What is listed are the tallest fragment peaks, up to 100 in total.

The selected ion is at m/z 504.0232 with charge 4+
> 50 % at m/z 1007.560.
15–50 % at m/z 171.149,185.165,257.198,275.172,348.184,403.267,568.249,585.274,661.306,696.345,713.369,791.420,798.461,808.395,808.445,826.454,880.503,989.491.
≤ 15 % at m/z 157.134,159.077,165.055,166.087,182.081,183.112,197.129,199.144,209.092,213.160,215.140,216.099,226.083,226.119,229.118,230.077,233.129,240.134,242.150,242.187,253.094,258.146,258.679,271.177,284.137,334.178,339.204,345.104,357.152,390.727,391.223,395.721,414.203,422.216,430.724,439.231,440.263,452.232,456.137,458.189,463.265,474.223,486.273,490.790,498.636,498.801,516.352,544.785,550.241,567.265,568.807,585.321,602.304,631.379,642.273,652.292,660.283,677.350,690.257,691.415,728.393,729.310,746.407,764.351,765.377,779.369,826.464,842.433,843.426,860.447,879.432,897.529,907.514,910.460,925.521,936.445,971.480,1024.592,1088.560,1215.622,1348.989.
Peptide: QARNDKLVVENDDLKKQ, 0.99
Precursor mass error: -0.7 ppm
Taxon: Caenorhabditis elegans
Fragment matches: 171.149 internal-VV-28; 185.165 internal-LV-28; 199.144 internal-VV; 213.160 internal-LV; 229.118 internal-VE; 230.077 internal-ND; 242.187 internal-KL; 257.198 internal-KK; 258.146 y_2-17; 258.679 y_4^2; 275.172 y_2; 284.137 b_5-18^2; 345.104 internal-NDD; 348.184 b_6-18^2; 403.267 y_3; 422.216 y_7-17^2; 430.724 y_7^2; 458.189 internal-VEND; 463.265 b_8^2; 516.352 y_4; 544.785 y_9^2; 567.265 b_5-18; 568.249 b_5-17; 568.807 b_10-17^2; 585.274 b_5; 631.379 y_5; 696.345 b_6-17; 713.369 b_6; 728.393 y_6-18; 746.407 y_6; 798.461 a_7; 808.445 b_7-18; 826.454 b_7; 842.433 y_7-18; 843.426 y_7-17; 860.447 y_7; 897.529 a_8; 907.514 b_8-18; 925.521 b_8; 971.480 y_8-18; 989.491 y_8; 1007.560 b_9-17; 1024.592 b_9; 1088.560 y_9

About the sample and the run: The sample was taken from Caenorhabditis elegans. Sample conditions: strain: syp-4::ha(ie29); gfp::cosa-1(meIs8); genotype: HA-tagged SYP-4, GFP-tagged COSA-1; material: meiotic nuclei from germline; time: young adult (48 hours after L1); medium: peptone-enriched nematode growth medium with E. coli OP50; treatment: bait: anti-HA antibody (SYP-4::HA); extract: anti-HA immunoprecipitation, in-gel digestion. The enzyme used for digestion was chymotrypsin.